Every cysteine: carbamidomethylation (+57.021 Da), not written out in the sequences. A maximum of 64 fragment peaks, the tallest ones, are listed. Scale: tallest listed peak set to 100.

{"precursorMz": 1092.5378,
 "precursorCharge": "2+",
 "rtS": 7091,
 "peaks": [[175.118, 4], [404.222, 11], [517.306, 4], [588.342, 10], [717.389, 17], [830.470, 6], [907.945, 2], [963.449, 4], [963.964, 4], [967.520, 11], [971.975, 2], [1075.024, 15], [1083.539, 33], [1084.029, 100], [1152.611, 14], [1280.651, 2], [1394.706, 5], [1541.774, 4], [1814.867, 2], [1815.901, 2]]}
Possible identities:
* QLQGSEFNQGQHIEALTQR | 0.50
* QLQGSEFNQGQHLEALTQR | 0.50
Precursor neutral mass: 2183.061 Da
Fragment ions under the best match:
y1: 175.118
y3: 404.222
y4: 517.306
y5: 588.342
y6: 717.389
y7: 830.470
y16++: 907.945
y17-NH3++: 963.449
y8: 967.520
y17++: 971.975
prec-H2O++: 1083.539
prec-NH3++: 1084.029
y10: 1152.611
y11: 1280.651
y12: 1394.706
y13: 1541.774
y16: 1814.867

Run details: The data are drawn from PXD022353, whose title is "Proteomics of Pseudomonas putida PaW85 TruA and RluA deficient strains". The sample material stems from Pseudomonas putida KT2440. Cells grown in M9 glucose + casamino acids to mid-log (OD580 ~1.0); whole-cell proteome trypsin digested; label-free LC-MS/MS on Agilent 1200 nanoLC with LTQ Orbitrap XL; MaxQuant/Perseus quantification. Experimental condition: strain: PaW85 (KT2440 isogenic); material: whole cells; genotype: wild type; medium: M9 glucose + casamino acids; time: mid-log phase. Enzyme used for proteolysis: trypsin. The instrument was LTQ Orbitrap XL.